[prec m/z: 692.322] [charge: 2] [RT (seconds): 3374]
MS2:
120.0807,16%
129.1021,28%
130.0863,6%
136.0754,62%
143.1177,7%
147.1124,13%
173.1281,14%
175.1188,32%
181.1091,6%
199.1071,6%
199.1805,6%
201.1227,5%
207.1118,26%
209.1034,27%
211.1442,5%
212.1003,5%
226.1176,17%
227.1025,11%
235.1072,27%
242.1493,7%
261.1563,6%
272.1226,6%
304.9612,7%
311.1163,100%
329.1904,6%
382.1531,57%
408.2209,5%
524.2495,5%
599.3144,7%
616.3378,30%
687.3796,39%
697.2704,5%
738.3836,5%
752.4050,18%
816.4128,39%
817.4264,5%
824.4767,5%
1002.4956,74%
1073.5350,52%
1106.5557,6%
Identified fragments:
- 175.12: y1 +R
- 616.34: y6
- 687.38: y7 +A
- 816.41: y8 +E
- 1002.50: y9 +W
- 1073.54: y10 +A
- 311.12: b2 +(+42.01)-MH
- 382.15: b3 +A
- 697.27: b5 +WE
- 599.31: y6-NH3
- 173.13: internal-SL-CO
- 181.11: internal-HA-CO
- 201.12: internal-SL
- 209.10: internal-HA
- 226.12: internal-APG
Hits:
#1 (+42.01)-MHAWEAPGSLSR [very strong]
Mods: acetylation on the N-terminus; Chemical formula: C60H90N18O18S; Explained intensity: 63%; Bond coverage: 6 of 11; Protein match: Rhomboid domain-containing protein 3 (Rhbdd3, Q8BP97); Position in protein: 1-12; Order not fixed by the main ion series: M1-H2, P7-S11

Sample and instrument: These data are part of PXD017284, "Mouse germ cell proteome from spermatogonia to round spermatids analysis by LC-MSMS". Taxon: Mus musculus. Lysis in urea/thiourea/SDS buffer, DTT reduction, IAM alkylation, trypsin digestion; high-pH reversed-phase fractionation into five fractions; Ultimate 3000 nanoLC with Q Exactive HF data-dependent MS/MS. Sample details: material: male germ cells; fraction: fraction 3. Digestion protease: trypsin. The measurements used Q Exactive HF as the mass spectrometer and HCD for fragmentation.